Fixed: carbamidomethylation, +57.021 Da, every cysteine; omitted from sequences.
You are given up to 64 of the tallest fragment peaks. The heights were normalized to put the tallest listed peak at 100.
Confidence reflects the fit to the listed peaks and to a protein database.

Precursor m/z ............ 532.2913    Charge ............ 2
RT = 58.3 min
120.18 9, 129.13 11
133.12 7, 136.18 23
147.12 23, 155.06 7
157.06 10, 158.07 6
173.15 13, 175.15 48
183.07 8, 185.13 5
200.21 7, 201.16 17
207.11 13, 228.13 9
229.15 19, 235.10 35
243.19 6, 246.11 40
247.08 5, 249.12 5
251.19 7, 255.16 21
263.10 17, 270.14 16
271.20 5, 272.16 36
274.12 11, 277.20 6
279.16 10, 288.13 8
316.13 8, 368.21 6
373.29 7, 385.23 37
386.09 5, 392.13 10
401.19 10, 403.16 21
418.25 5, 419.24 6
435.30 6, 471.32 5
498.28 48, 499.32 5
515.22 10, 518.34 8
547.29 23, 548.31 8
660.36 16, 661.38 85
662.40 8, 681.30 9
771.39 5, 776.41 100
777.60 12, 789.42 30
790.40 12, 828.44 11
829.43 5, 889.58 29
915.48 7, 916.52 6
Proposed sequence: SSPIYIDLR, 0.50; else EAALIYLDR, 0.45
Different peptides fit this precursor.
Precursor neutral mass: 1062.568 Da
Peak labels (best match): Y immonium 136.18 | a2 147.12 | b2-H2O 157.06 | y1 or b2 175.15 | b3-NH3 255.16 | y2-H2O 270.14 | b3 272.16 | y2 288.13 | b4-NH3 368.21 | b4 385.23 | b4 13C 386.09 | y3 403.16 | b5 548.31 | b6 661.38 | b7 776.41 | b7 13C 777.60 | y7 889.58

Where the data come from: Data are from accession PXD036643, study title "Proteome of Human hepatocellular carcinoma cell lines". Sample species: Homo sapiens. The sample: run type: fraction series; strain: HCCLM3; material: cultured cells; health: hepatocellular carcinoma; medium: DMEM with 10% fetal bovine serum; extract: whole-cell lysate tryptic peptides, high-pH reversed-phase fractionated; fraction: 5. Protein digestion was performed with trypsin. Instrument and fragmentation method: Q Exactive HF, HCD. MS2 resolution: low (0.5 m/z tolerance).